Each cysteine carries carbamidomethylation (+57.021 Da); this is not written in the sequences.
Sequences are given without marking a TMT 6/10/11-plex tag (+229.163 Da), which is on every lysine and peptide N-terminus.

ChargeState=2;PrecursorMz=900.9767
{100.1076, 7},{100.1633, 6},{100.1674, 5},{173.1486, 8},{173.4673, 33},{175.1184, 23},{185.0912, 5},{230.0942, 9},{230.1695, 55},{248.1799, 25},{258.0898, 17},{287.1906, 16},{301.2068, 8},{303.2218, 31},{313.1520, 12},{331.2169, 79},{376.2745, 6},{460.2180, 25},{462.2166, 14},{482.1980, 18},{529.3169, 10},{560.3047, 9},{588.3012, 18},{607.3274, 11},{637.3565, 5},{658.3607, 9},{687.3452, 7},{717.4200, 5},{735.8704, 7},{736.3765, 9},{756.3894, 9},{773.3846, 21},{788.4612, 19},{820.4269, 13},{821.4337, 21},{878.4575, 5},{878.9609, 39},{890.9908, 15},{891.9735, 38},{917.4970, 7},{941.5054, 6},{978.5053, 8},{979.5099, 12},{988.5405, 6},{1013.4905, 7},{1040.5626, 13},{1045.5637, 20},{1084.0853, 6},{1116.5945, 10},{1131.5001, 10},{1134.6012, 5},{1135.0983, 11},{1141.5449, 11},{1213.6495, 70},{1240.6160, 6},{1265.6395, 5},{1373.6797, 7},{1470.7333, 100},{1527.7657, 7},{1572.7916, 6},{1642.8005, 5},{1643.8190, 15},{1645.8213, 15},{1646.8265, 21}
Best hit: TPCPAGAEAGVTTAIR
Match probability: 99%
Modifications: only the fixed ones; Molecular formula: C73[13C]4H130N21[15N]O25S; Theoretical neutral mass: 1799.9403 Da; Mass error: -0.8 ppm; Protein match: Putative GTP binding protein (CTHT_0059920, G0SEW3); Location: 345-360; Organism: Chaetomium thermophilum; Precursor neutral mass: 1799.939 Da
Peak annotations: 1470.7333 (y15) | 331.2169 (b1) | 1213.6495 (y13) | 230.1695 (whole tag) | 891.9735 (prec-H2O 2+) | 303.2218 (a1) | 175.1184 (y1) | 1045.5637 (y11) | 788.4612 (y8) | 588.3012 (b3) | 258.0898 (int(PC)) | 607.3274 (y13 2+) | 1141.5449 (b10) | 1116.5945 (y12) | 560.3047 (a3) | 736.3765 (y15 2+ 13C) | 230.0942 (int(PC-CO)) | 756.3894 (b5) | 917.4970 (y9) | 1373.6797 (y14) | 687.3452 (y14 2+) | 735.8704 (y15 2+) | 1013.4905 (b8) | 988.5405 (y10) | 1240.6160 (b11) | 717.4200 (y7)

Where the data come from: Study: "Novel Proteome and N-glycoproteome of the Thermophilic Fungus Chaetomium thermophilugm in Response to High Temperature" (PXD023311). Derived from Thermochaetoides thermophila. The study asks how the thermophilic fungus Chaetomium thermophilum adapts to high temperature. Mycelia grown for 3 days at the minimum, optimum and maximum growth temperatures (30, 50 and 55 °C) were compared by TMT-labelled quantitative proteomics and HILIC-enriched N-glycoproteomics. Proteins were proteolysed with trypsin. Run on Q Exactive Plus, fragmented with HCD.